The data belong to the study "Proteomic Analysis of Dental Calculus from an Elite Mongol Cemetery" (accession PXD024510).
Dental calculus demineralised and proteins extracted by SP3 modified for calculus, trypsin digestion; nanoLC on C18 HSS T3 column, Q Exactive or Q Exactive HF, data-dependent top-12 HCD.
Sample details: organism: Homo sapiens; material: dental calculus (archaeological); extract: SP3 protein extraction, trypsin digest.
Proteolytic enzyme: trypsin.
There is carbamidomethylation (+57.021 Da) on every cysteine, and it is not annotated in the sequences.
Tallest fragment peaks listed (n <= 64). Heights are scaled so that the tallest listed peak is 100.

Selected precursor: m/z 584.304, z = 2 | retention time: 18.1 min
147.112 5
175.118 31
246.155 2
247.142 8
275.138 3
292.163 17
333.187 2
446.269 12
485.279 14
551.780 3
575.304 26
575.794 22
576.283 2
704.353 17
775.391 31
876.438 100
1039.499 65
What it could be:
- KYTAQ[Deamidated]EISAR [99%]
Modifications: deamidation on Q5 | Calculated monoisotopic mass: 1166.5932 Da | Explained intensity: 78% | Backbone bonds with an ion: 8 of 9
Fragment annotation: 876.438 [y8], 1039.499 [y9], 775.391 [y7], 175.118 [y1], 704.353 [y6], 292.163 [b2], 446.269 [y4], 275.138 [b2-NH3], 333.187 [y3], 246.155 [y2]